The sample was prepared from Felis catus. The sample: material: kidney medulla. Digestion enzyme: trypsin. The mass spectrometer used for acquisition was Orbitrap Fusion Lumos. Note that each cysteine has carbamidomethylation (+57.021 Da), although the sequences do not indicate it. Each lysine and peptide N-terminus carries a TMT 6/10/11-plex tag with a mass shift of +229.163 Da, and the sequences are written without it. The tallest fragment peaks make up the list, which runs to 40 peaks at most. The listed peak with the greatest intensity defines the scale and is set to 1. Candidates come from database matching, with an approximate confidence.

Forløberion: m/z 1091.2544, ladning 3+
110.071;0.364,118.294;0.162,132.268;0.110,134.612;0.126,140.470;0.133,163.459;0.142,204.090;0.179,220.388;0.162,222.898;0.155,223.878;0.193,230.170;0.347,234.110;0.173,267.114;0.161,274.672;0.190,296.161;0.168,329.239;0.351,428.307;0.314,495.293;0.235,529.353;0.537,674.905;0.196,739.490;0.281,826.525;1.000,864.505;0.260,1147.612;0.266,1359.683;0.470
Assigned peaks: [(1147.61, "y10"), (1359.68, "y12 +PD"), (329.24, "b1 +V"), (428.31, "b2 +V"), (529.35, "b3 +T"), (739.49, "b5 +PL"), (826.53, "b6 +S"), (864.51, "b14²⁺"), (296.16, "PPT internal"), (110.07, "imm. H"), (230.17, "cleaved tag")]
Rank 1: VVTPLSPPTNLHLEANPDTGVLTVSWER
Chance of being right: 90%
Modified residues: only the fixed ones | Precursor mass error: -1.1 ppm | Share of listed intensity explained: 65% | Source protein: Fibronectin (FN1, A0ABI7ZUC0) | Neutral mass: 3270.741 Da | Residues whose order the peaks leave open: P4-L5, P7-E14, A15-N16, P17-D18, T19-R28